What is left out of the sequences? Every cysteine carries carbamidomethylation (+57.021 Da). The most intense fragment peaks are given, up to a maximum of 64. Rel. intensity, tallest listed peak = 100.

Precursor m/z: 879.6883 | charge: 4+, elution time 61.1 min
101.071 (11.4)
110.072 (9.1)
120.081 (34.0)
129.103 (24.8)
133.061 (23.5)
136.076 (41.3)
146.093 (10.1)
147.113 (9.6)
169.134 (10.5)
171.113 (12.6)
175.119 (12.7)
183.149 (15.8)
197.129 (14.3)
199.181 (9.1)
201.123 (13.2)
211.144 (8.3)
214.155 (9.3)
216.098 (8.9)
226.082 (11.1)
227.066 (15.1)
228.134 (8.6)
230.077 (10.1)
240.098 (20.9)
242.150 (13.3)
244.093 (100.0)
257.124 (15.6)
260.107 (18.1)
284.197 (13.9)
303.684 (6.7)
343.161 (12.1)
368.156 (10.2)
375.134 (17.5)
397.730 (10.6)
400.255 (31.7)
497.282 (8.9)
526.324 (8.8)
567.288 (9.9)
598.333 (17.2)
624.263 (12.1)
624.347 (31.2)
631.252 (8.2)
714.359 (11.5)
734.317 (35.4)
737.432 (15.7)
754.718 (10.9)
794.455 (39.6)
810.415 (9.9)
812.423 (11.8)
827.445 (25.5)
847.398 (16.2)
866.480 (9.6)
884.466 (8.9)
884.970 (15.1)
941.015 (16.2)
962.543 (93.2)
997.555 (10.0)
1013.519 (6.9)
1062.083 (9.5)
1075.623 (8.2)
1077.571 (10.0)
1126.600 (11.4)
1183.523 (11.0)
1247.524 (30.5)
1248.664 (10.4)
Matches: {"DQMQQQLNDYEQLLDVKLALDM[Oxidation]EISAYRK as its M+1 isotope": "80%", "DQMQQQLNDYEQ[Deamidated]LLDVKLALDM[Oxidation]EISAYRK": "10%"}
Taxon: Homo sapiens
Neutral mass: 3514.724 Da (M+1 peak)
Peak annotations for the leading candidate: [(147.113, "y1"), (624.347, "y5"), (737.432, "y6"), (866.480, "y7"), (1013.519, "y8"), (884.466, "y15^2"), (941.015, "y16^2"), (997.555, "y17^2"), (244.093, "b2"), (375.134, "b3"), (631.252, "b5"), (129.103, "y1-H2O"), (1248.664, "y11-CH4SO"), (226.082, "b2-H2O"), (227.066, "b2-NH3"), (216.098, "a2"), (343.161, "int LND"), (101.071, "imm(Q)"), (136.076, "imm(Y)"), (884.970, "y15^2+i")]

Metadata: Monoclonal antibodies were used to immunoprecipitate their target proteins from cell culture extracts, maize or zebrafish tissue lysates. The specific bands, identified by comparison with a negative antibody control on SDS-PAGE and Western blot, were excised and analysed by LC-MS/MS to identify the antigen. Recorded for this sample: material: SDS-PAGE gel band of immunoprecipitate; treatment: immunoprecipitation with monoclonal antibody; extract: antibody pull-down, in-gel digest. Peptides were produced with trypsin as the protease. Fragmentation: HCD.